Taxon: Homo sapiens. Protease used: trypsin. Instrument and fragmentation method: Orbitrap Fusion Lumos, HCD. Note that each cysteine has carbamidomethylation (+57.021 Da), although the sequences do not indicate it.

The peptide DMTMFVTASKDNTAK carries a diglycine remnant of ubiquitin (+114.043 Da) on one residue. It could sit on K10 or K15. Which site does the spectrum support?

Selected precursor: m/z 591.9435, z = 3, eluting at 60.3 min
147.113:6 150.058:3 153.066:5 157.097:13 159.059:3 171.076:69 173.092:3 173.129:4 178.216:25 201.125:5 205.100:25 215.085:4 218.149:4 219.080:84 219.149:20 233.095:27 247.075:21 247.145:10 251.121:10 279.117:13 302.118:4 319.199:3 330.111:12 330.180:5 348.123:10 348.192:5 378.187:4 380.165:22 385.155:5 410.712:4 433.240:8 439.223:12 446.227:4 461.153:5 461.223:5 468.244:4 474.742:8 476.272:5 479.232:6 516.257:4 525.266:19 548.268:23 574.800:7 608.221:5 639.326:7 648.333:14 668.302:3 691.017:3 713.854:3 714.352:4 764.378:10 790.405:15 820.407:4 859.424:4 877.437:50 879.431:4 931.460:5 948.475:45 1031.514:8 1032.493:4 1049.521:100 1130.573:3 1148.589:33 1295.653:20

Position of the modification: K10. Written out: DMTMFVTASK[GG]DNTAK. Placement on K10 fits y1 at 147.113, y2 at 218.149 and y5 at 548.268; placement on K15 does not.

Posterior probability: 0.99
Ion assignments: 147.113 (y1), 173.092 (int. TA), 201.125 (y2-NH3), 205.100 (int. MT-CO), 215.085 (int. MT-H2O), 218.149 (y2), 219.080 (a2), 219.149 (int. FV-CO), 233.095 (int. MT), 247.075 (b2), 247.145 (int. FV), 251.121 (int. MF-CO), 279.117 (int. MF), 319.199 (y3), 330.111 (b3-H2O), 330.180 (int. SK[GG]), 348.123 (b3), 348.192 (int. FVT), 378.187 (int. MFV), 380.165 (int. TMF), 433.240 (y4), 439.223 (y7++), 461.153 (b4-H2O), 474.742 (y8++), 479.232 (int. TMFV), 516.257 (y9-H2O++), 525.266 (y9++), 548.268 (y5), 574.800 (y10++), 608.221 (b5-H2O), 639.326 (y11-H2O++), 648.333 (y11++), 713.854 (y12++), 714.352 (y12++ M+1), 764.378 (y13++), 790.405 (y6), 859.424 (y7-H2O), 877.437 (y7), 948.475 (y8), 1031.514 (y9-H2O), 1032.493 (y9-NH3), 1049.521 (y9), 1130.573 (y10-H2O), 1148.589 (y10), 1295.653 (y11)